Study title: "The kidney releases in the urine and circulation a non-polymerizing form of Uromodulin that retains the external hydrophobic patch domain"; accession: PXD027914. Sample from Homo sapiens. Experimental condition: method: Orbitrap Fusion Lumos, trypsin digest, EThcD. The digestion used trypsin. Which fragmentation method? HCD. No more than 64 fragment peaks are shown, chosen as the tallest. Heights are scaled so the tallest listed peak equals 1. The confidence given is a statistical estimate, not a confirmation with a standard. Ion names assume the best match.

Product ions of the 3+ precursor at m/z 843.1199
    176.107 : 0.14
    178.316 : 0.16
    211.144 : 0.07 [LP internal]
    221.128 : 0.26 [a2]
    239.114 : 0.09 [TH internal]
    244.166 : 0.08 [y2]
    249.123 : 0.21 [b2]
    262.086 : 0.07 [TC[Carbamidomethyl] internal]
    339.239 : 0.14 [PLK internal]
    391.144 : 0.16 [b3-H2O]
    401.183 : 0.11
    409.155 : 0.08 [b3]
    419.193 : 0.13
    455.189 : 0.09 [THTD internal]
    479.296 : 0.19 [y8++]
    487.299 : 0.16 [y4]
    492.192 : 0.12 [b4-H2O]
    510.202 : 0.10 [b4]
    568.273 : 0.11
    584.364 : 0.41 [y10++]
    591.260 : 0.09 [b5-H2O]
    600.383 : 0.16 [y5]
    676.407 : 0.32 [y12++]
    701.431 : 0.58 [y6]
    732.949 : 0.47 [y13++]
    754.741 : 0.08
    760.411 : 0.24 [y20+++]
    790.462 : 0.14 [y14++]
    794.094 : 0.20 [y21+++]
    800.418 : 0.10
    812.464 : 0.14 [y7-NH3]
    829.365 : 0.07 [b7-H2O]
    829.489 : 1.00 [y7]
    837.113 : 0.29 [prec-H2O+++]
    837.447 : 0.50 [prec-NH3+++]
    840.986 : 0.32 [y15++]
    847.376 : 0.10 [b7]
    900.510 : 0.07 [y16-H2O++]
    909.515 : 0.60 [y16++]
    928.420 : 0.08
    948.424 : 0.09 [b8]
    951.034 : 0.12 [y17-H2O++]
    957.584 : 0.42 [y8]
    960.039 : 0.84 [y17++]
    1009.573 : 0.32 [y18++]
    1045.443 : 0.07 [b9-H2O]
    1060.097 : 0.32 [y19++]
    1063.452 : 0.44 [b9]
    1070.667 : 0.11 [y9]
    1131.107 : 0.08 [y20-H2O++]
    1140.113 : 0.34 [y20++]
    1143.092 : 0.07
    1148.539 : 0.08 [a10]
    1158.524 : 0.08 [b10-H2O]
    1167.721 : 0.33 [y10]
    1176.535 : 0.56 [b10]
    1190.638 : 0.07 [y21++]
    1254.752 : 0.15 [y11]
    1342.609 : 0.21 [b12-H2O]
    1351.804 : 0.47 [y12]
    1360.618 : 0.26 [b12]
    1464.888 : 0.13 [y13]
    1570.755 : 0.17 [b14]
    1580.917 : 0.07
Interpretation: FTC[Carbamidomethyl]TVTHTDLPSPLKQTISRPK
Confidence in the match: 99%
Alternatives: none in contention
Modified residues: carbamidomethylation on C3 | Molecular formula: C111H183N31O34S | Monoisotopic mass: 2526.3264 Da | Intensity explained: 93% | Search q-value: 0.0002 | Observed mass: 2526.338 Da | Stretches of unproven order: S19-R20, P21-K22